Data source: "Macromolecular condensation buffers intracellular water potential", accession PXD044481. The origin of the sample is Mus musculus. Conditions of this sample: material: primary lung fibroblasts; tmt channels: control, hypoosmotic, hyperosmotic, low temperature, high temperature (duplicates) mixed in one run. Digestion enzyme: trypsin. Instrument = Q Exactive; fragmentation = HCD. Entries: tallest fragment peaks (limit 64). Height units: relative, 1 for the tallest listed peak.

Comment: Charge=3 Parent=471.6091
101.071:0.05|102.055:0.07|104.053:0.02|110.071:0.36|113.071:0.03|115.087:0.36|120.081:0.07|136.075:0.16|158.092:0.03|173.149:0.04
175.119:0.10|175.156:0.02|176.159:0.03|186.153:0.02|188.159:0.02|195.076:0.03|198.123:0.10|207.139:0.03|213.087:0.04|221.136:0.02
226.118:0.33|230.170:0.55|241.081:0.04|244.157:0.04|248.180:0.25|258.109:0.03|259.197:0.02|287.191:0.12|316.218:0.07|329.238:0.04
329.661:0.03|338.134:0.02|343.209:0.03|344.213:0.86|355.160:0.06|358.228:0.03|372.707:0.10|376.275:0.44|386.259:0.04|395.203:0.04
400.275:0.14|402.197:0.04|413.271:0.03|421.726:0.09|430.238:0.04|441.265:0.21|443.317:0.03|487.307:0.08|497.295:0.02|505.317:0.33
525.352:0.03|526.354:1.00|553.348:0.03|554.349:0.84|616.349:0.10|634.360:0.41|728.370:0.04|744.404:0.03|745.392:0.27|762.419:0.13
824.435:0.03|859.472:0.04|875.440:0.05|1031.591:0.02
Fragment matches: 376.28: y1, 505.32: y2, 634.36: y3, 762.42: y4, 859.47: y5, 430.24: y5^2, 287.19: b1, 344.21: b2, 441.27: b3, 554.35: b4, 487.31: y2-H2O, 244.16: y2-H2O^2, 616.35: y3-H2O, 744.40: y4-H2O, 745.39: y4-NH3, 372.71: y4-H2O^2, 421.73: y5-NH3^2, 259.20: a1, 316.22: a2, 413.27: a3, 526.35: a4, 198.12: int PQ-CO, 226.12: int PQ, 258.11: int QE, 355.16: int PQE, 101.07: imm Q, 102.06: imm E, 230.17: whole tag
Best match: [+229.1629]-GGPLPQEEK[+229.1629]
P(correct): 0.99
Could also be: n/a
Modified residues: a TMT 6/10/11-plex tag on the N-terminus and a TMT 6/10/11-plex tag on K9
Calculated monoisotopic mass: 1411.8077 Da
Precursor error: -1.6 ppm
Intensity explained: 73%
Bond coverage: 8 of 8
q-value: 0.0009
Taxon: Mus musculus
Measured neutral mass: 1411.805 Da
Residues whose order the peaks leave open: none